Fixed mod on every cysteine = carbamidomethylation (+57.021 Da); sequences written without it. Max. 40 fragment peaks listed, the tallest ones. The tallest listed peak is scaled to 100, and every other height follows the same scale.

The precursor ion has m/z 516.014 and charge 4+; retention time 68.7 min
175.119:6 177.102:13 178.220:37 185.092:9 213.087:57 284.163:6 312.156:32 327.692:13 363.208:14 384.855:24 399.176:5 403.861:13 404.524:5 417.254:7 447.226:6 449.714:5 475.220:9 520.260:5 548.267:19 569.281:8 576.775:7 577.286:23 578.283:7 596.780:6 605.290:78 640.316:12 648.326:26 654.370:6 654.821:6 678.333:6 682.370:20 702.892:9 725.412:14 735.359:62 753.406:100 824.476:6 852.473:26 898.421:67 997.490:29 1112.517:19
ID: GFGHIGIAVPDVYSACK[GG]R - 99%
PTMs: a diglycine remnant of ubiquitin on K17 | Molecular formula: C91H141N27O26S | Explained intensity: 79% | Cleavages seen: 13 of 17 | Source protein: Lactoylglutathione lyase (GLO1, Q04760) | Protein positions: 124-141 | Protein's organism: Homo sapiens | Observed mass: 2060.027 Da | Order not fixed by the main ion series: G1-H4, I5-G6
Annotated peaks:
ion	m/z
y1	175.119
a2	177.102
int(PD-CO)	185.092
int(PD)	213.087
int(VPD)	312.156
b4	399.176
y9+++	403.861
y2	417.254
y6++	449.714
int(PDVY)	475.220
b6	569.281
y3	577.286
y9-NH3++	596.780
y9++	605.290
y4	648.326
a7	654.370
y10++	654.821
b7	682.370
a8	725.412
y5	735.359
b8	753.406
a9	824.476
b9	852.473
y6	898.421
y7	997.490
y8	1112.517

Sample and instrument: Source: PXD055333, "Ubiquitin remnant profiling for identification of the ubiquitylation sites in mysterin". The sample was prepared from Homo sapiens. Sample details: strain: HEK293T; material: cells; extract: K-ε-GG ubiquitin remnant peptide enrichment. Proteins were proteolysed with trypsin. Fragment spectra were generated by HCD and measured on Orbitrap Fusion Lumos.